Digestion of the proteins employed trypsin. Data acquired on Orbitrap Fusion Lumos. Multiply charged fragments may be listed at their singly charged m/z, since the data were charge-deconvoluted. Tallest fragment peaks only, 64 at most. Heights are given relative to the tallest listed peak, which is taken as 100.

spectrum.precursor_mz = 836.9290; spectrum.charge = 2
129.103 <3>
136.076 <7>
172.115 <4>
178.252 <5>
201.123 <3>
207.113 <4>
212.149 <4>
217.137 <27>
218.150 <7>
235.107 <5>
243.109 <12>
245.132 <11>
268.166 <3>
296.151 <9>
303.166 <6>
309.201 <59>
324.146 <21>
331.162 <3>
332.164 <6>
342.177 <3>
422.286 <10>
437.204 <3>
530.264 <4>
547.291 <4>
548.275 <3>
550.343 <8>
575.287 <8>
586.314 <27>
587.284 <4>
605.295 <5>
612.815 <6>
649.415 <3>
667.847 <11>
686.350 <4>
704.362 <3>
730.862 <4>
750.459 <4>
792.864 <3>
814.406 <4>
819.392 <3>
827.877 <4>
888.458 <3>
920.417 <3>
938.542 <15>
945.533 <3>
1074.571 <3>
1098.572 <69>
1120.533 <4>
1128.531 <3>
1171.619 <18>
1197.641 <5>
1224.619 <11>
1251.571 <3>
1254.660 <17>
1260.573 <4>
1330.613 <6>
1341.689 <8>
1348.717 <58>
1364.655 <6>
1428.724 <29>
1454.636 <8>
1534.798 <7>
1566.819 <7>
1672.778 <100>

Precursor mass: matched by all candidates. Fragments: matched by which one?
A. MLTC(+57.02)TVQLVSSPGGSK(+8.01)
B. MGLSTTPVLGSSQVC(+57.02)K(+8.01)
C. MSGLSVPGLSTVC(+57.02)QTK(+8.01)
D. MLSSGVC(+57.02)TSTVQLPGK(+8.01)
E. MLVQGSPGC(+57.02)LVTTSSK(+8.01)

MLSSGVC(+57.02)TSTVQLPGK(+8.01), candidate D.

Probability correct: 0.99
Fragment matches:
201.123,int LS
212.149,y2
217.137,a2
245.132,b2
268.166,int LPG
309.201,y3
331.162,int SSGV
332.164,b3
422.286,y4
547.291,a6
550.343,y5
575.287,b6
649.415,y6
750.459,y7
938.542,y9
1098.572,y10
1197.641,y11
1251.571,b12
1254.660,y12
1341.689,y13
1364.655,b13
1428.724,y14